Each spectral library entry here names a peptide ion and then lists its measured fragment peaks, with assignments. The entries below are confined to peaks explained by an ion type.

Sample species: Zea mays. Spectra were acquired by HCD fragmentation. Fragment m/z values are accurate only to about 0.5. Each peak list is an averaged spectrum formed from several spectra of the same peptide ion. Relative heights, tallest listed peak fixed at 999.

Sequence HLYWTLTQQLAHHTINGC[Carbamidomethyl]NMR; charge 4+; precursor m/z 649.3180
136.1 749 Y immonium
175.1 478 y1
223.2 594 a2
251.1 993 b2
620.5 554 y10++
637.3 459 y5
683.3 880 b5-H2O
684.3 429 b5-H2O isotope
701.3 513 b5
712.4 458 y12++
751.3 895 y6
776.6 434 y13++
814.3 999 b6
864.4 499 y7
891.0 703 y15++
965.4 621 y8
1102.4 786 y9
1103.4 445 y9 isotope
P(correct): 99%

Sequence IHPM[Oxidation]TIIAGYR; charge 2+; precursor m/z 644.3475
251.1 999 b2
395.2 71 y3
466.2 115 y4
519.4 603 y9++
587.9 214 y10++
635.5 72 prec-H2O++
692.3 110 y6
793.4 272 y7
876.5 121 b8-NH3
1020.5 26 y9-NH3
1037.5 897 y9
1038.5 539 y9 isotope
P(correct): 99%